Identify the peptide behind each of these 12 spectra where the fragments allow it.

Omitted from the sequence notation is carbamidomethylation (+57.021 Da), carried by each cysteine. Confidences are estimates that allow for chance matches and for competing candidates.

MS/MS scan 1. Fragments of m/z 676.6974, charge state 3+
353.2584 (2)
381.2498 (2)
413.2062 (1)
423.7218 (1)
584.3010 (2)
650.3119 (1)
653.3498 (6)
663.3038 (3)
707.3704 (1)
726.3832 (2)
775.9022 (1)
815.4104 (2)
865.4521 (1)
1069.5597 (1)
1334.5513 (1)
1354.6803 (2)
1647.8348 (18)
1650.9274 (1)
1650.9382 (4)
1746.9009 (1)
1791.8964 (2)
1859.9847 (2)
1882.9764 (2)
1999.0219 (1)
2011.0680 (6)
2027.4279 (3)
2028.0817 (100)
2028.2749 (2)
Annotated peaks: 413.2062 y3 +HEK, 726.3832 y6 +AEI, 1069.5597 y8 +EK[hydroxyisobutyryl], 707.3704 y12++, 775.9022 y13++ +H, 1647.8348 y14 +P, 1746.9009 y15 +V, 1859.9847 y16 +L, 381.2498 b4, 423.7218 b9++, 815.4104 y14-H2O++, 865.4521 y15-NH3++, 2028.0817 prec
Candidates, best first:
1. APLVPHSGSIEK[hydroxyisobutyryl]AEIHEK (prob. 85%)

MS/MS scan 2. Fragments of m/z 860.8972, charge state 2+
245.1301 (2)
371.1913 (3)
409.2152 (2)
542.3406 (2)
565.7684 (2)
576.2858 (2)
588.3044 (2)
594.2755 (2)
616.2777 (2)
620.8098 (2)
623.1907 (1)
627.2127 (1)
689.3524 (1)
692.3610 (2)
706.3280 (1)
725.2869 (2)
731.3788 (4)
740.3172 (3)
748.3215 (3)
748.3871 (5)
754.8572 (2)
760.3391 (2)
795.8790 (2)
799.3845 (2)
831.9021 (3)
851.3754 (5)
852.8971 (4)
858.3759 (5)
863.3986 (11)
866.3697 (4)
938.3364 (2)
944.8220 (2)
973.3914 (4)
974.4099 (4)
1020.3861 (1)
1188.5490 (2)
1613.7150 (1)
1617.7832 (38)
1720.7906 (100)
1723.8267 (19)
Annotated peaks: 409.2152 y3 +AYR, 858.3759 y7, 973.3914 y8 +D, 594.2755 y9++ +K[hydroxyisobutyryl], 740.3172 y11++ +EY, 371.1913 b3 +LQE, 748.3871 b5 +YK[hydroxyisobutyryl], 863.3986 b6 +D
Candidates, best first:
1. LQEYK[hydroxyisobutyryl]DTCSTAYR (prob. 40%)

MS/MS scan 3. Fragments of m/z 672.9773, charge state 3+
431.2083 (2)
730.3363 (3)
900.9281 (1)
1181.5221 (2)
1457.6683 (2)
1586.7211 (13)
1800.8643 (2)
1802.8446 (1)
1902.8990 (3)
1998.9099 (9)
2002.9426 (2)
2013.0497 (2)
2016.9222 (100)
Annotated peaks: 1181.5221 y10, 1457.6683 y12 +IY, 1586.7211 y13 +E, 1800.8643 y14 +K[hydroxyisobutyryl], 900.9281 y14++, 431.2083 b3 +DTK[hydroxyisobutyryl], 2016.9222 prec
Candidates, best first:
1. DTK[hydroxyisobutyryl]EIYTHFTCATDTK (prob. 40%)

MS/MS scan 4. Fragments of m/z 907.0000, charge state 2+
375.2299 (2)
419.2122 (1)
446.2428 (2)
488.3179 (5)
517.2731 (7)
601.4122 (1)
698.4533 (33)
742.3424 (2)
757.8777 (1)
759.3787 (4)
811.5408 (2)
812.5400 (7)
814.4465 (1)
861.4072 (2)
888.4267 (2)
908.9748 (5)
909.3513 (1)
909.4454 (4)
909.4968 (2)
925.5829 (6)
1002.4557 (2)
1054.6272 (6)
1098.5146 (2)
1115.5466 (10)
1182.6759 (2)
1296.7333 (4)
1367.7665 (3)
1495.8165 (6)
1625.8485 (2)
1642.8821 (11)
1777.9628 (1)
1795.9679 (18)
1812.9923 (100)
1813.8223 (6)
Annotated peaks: 375.2299 y2 +K[Lactyl]R, 488.3179 y3 +L, 601.4122 y4 +I, 698.4533 y5 +P, 811.5408 y6 +L, 925.5829 y7 +N, 1054.6272 y8 +E, 1182.6759 y9 +Q, 1296.7333 y10 +N, 1367.7665 y11 +A, 1495.8165 y12 +Q, 1642.8821 y13 +F, 446.2428 b4, 517.2731 b5 +A, 759.3787 b7 +NQ, 888.4267 b8 +E, 1002.4557 b9 +N, 1115.5466 b10 +L, 1625.8485 y13-NH3, 742.3424 b7-NH3, 1098.5146 b10-NH3, 1812.9923 prec
Candidates, best first:
1. AVFQANQENLPILK[Lactyl]R (prob. 90%)

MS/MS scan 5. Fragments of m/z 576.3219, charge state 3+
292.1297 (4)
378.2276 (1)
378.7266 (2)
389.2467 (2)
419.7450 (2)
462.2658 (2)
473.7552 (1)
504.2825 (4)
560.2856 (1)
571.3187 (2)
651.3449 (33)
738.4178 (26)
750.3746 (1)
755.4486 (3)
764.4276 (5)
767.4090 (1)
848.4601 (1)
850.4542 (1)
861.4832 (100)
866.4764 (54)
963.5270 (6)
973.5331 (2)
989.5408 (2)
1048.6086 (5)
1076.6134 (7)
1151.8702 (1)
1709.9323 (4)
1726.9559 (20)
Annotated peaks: 389.2467 y2 +K[hydroxyisobutyryl]R, 504.2825 y3 +D, 651.3449 y4 +F, 764.4276 y5 +L, 861.4832 y6 +P, 989.5408 y7 +Q, 462.2658 b4, 738.4178 b6 +LY, 866.4764 b7 +Q, 963.5270 b8 +P, 1076.6134 b9 +L, 848.4601 b7-H2O, 473.7552 b8-NH3++, 1726.9559 prec, 292.1297 int(YQ)
Candidates, best first:
1. KYAVLYQPLFDK[hydroxyisobutyryl]R (prob. 90%)

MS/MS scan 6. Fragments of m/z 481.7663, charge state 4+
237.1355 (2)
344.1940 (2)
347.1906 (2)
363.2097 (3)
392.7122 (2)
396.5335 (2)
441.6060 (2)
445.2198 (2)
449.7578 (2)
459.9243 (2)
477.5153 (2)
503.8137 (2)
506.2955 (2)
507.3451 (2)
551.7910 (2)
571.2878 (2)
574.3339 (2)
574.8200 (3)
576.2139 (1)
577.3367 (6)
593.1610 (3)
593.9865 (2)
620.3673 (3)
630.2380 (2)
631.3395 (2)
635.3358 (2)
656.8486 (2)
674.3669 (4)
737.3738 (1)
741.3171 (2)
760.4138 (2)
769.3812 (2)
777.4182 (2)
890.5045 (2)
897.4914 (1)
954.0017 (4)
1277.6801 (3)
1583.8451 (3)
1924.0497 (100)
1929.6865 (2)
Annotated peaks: 392.7122 y6++, 897.4914 y7 +L, 574.3339 y9++ +LH, 674.3669 y11++ +AE, 506.2955 b3 +K[hydroxyisobutyryl]KY, 577.3367 b4 +A, 777.4182 b6 +AE, 890.5045 b7 +L, 620.3673 b10++ +HLV, 344.1940 y3-H2O, 631.3395 b5-NH3, 477.5153 prec-NH3++++, 1924.0497 prec
Candidates, best first:
1. K[hydroxyisobutyryl]KYAAELHLVHWNTK (prob. 60%)
2. KK[hydroxyisobutyryl]YAAELHLVHWNTK (prob. 30%)
The peaks do not settle the modification site.

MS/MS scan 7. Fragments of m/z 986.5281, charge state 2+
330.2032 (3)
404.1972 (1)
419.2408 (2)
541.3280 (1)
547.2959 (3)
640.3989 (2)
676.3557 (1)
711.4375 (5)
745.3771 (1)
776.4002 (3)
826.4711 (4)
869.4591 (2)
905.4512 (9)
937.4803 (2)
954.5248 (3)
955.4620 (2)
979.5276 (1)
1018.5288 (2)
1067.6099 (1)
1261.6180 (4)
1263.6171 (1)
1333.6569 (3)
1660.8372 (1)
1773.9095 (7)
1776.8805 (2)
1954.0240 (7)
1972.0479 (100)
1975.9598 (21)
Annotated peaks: 419.2408 y3 +LMR, 547.2959 y4 +Q, 776.4002 y6 +TQ, 905.4512 y7 +E, 1018.5288 y8 +I, 1261.6180 y10 +DQ, 1660.8372 y13 +NK[hydroxyisobutyryl]A, 1773.9095 y14 +L, 640.3989 b5, 711.4375 b6 +A, 826.4711 b7 +D, 954.5248 b8 +Q, 1067.6099 b9 +I, 937.4803 b8-NH3, 1972.0479 prec
Candidates, best first:
1. VVLNK[hydroxyisobutyryl]ADQIETQQLMR (prob. 90%)

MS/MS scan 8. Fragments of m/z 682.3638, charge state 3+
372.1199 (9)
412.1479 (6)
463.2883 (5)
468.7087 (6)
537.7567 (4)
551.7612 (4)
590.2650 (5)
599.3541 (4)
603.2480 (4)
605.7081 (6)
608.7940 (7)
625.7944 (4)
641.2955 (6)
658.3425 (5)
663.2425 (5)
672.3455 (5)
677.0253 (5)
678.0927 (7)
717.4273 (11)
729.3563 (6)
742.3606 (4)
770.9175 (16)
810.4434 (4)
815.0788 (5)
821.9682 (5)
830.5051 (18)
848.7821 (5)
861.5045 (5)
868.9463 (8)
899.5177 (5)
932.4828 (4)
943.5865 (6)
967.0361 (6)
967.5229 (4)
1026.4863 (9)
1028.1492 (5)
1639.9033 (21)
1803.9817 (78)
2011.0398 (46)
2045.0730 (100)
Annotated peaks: 717.4273 y5, 830.5051 y6 +L, 943.5865 y7 +I, 770.9175 y12++, 1639.9033 y13 +V, 551.7612 b9++, 463.2883 y7-H2O++
Candidates, best first:
1. NQYVTLHDMILK[hydroxyisobutyryl]NIEK (prob. 25%)
2. NQYVTLHDMILKNIEK[hydroxyisobutyryl] (prob. 10%)
The peaks do not settle the modification site.

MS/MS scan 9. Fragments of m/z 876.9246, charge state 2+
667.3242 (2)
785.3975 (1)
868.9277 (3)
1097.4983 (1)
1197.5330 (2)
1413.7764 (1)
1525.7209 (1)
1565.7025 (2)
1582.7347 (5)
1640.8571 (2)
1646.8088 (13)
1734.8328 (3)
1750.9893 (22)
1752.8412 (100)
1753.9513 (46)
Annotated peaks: 667.3242 y6, 1197.5330 y10, 1525.7209 y12 +NK[hydroxyisobutyryl], 1582.7347 y13 +G, 1565.7025 y13-NH3, 1752.8412 prec
Candidates, best first:
1. GLGNK[hydroxyisobutyryl]TYEHFNAMGK (prob. 40%)

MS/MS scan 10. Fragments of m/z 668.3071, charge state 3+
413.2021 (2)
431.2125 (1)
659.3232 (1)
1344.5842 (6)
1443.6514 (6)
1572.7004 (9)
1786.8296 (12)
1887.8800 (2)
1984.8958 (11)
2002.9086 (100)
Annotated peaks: 1344.5842 y11, 1443.6514 y12 +V, 1572.7004 y13 +E, 1786.8296 y14 +K[hydroxyisobutyryl], 1887.8800 y15 +T, 431.2125 b3 +DTK[hydroxyisobutyryl], 659.3232 b5 +EV, 413.2021 b3-H2O, 2002.9086 prec
Candidates, best first:
1. DTK[hydroxyisobutyryl]EVYTHFTCATDTK (prob. 40%)

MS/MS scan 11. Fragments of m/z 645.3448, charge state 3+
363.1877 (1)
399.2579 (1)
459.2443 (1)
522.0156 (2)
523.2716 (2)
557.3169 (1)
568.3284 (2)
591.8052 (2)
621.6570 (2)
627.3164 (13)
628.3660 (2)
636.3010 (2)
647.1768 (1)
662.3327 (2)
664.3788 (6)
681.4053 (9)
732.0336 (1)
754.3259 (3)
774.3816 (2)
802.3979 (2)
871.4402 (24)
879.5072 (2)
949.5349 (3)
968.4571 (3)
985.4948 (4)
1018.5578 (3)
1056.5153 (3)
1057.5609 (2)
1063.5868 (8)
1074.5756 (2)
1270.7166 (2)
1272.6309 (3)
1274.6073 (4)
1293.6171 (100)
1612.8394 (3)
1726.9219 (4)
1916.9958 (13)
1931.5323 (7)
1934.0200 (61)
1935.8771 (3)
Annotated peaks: 627.3164 y7, 774.3816 y8 +F, 871.4402 y9 +P, 985.4948 y10 +N, 1056.5153 y11 +A, 1612.8394 y16, 664.3788 b7, 949.5349 b9 +K[hydroxyisobutyryl]A, 1063.5868 b10 +N, 968.4571 y10-NH3, 1934.0200 prec, 399.2579 int(ALK[hydroxyisobutyryl])
Candidates, best first:
1. AHLGTALK[hydroxyisobutyryl]ANPFGGASHAK (prob. 40%)

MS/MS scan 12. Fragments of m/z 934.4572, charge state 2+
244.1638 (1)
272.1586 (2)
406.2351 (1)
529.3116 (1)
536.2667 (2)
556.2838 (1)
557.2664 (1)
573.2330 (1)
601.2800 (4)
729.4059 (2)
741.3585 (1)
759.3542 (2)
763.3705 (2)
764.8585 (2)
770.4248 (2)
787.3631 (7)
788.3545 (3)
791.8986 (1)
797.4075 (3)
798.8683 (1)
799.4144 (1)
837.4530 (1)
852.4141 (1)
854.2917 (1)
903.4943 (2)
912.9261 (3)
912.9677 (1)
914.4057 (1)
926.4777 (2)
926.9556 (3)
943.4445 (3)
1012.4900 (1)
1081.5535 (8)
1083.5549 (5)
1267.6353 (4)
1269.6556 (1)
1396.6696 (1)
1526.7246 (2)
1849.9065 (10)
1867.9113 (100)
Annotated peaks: 406.2351 y4, 797.4075 y7 +YVE, 1081.5535 y10 +GVQ, 1267.6353 y11 +W, 1396.6696 y12 +E, 763.3705 y13++ +E, 798.8683 y14++ +A, 272.1586 b2 +GK[hydroxyisobutyryl], 601.2800 b5 +AEE, 787.3631 b6 +W, 943.4445 b8 +GV, 536.2667 b9++ +Q, 852.4141 b15-H2O++, 244.1638 a2, 1867.9113 prec
Candidates, best first:
1. GK[hydroxyisobutyryl]AEEWGVQYVETSAK (prob. 85%)

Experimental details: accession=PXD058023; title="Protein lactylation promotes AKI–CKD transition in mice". Species sampled: Mus musculus. Proteolytic enzyme: trypsin. The instrument used was timsTOF Pro. Note that fragments of known charge are reported as if singly charged.